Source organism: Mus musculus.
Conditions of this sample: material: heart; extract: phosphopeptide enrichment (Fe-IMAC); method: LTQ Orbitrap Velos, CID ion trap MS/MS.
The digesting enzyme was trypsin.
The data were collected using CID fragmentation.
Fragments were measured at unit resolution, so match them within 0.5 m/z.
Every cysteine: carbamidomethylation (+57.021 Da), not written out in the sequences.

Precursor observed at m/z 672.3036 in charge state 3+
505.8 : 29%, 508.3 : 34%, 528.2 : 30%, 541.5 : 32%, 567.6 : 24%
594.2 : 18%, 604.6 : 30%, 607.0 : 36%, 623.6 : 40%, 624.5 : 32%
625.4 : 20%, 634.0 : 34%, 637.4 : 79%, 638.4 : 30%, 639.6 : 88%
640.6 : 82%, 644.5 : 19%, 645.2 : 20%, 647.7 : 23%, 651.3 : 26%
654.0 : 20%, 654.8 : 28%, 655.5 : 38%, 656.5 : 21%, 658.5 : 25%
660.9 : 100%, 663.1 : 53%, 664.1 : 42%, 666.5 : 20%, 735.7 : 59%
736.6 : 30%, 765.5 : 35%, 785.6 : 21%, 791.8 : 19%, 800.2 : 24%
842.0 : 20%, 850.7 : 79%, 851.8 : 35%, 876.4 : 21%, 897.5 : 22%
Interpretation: (+27.99)-SAETEKEMANMKEEFGR (confidence 0.80); else other (confidence 0.20)
Ion assignments:
- 508.3: y4
- 637.4: y5
- 765.5: y6
- 505.8: y8 2+
- 541.5: y9 2+
- 607.0: y10 2+
- 735.7: y12 2+
- 800.2: y13 2+
- 850.7: y14 2+
- 567.6: y14 3+
- 666.5: precursor-H2O 3+
- 638.4: y5 iso1